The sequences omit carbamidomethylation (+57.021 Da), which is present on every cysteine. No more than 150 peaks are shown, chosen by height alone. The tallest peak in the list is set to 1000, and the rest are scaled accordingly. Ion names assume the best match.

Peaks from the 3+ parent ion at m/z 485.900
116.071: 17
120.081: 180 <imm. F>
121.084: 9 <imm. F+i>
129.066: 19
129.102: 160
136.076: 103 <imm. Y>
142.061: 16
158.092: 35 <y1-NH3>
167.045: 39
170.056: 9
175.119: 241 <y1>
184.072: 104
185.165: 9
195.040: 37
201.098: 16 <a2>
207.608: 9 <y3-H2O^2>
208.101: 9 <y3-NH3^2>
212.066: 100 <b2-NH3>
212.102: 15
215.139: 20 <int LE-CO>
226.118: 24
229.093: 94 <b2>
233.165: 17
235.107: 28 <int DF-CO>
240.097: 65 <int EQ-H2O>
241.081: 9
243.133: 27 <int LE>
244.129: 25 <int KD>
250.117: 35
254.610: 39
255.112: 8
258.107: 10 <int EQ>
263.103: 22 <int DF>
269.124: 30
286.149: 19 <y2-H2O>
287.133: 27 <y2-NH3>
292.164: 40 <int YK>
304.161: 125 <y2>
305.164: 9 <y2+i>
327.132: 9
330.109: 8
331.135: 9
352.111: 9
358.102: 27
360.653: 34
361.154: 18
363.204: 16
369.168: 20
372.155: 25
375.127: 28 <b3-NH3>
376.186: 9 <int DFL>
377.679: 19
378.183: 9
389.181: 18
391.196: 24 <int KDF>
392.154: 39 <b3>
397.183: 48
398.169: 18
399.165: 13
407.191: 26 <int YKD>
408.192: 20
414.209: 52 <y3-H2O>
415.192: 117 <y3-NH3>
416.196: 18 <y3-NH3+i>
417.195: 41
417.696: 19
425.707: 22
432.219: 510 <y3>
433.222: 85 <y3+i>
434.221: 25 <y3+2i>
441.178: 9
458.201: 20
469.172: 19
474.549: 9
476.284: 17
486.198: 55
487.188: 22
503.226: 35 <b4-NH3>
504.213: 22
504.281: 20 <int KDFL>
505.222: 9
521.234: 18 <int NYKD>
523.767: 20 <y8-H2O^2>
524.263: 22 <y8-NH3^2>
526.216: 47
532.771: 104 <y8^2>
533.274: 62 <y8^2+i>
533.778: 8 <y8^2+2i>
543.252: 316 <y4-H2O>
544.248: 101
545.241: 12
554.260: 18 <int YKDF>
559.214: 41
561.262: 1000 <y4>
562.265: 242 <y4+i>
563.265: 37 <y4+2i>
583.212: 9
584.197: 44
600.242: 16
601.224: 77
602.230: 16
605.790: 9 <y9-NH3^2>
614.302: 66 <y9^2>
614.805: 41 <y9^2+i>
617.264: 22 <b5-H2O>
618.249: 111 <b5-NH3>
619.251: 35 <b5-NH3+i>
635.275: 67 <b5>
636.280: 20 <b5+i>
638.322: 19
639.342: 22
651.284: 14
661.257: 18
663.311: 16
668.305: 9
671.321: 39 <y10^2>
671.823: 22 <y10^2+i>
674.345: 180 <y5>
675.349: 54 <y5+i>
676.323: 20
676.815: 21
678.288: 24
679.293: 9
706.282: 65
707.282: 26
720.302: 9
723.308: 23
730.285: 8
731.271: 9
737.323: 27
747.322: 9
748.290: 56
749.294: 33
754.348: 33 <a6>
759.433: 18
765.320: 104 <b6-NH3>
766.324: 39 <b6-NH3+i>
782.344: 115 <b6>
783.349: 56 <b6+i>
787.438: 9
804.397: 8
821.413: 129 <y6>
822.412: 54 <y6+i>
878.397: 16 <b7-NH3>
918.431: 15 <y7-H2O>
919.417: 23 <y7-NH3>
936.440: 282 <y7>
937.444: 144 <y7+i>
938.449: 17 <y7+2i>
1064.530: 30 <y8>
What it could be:
#1 NNYKDFLEQER - 99%
PTMs: none | Intensity explained: 74% | From protein: HLA class II histocompatibility antigen, DQ beta 2 chain (HLA-DQB2, P05538) | Position in protein: 93-103 | Taxon: Homo sapiens | Measured neutral mass: 1454.678 Da | Order not fixed by the main ion series: none

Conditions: Sample: Homo sapiens. Ions fragmented via HCD.